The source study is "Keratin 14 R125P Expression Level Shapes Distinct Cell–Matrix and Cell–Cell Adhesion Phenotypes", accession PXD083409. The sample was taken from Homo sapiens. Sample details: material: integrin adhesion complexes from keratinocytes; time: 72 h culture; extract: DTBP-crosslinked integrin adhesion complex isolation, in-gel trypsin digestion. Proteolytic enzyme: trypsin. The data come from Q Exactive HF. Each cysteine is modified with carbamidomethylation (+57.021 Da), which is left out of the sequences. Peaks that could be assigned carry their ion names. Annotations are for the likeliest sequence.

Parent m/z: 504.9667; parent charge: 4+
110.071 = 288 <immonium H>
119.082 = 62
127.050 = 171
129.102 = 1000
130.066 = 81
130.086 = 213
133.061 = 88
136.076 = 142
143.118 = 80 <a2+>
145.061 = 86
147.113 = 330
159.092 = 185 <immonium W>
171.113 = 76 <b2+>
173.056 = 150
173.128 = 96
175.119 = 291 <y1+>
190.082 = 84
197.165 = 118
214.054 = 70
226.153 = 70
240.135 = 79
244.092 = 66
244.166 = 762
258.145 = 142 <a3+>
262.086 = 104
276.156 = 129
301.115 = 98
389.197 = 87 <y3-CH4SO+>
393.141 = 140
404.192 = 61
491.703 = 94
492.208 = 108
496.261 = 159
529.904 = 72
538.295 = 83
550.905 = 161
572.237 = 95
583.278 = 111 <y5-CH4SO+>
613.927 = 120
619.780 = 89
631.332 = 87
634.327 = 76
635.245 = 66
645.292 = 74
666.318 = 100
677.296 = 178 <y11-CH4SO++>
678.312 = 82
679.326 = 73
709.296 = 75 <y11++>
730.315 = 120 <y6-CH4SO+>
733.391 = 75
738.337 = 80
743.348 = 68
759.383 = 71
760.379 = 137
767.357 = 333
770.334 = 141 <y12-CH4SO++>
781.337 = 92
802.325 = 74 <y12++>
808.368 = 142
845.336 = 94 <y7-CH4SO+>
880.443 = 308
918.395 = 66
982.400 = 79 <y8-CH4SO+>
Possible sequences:
- IGDQWDKQHDM(ox)GHM(ox)MR, low
- IGDQWDKQHDM(ox)GHMM(ox)R, very low
- IGDQWDKQHDMGHM(ox)M(ox)R, very low
Same sequence; the site is what is uncertain.
Measured neutral mass: 2015.838 Da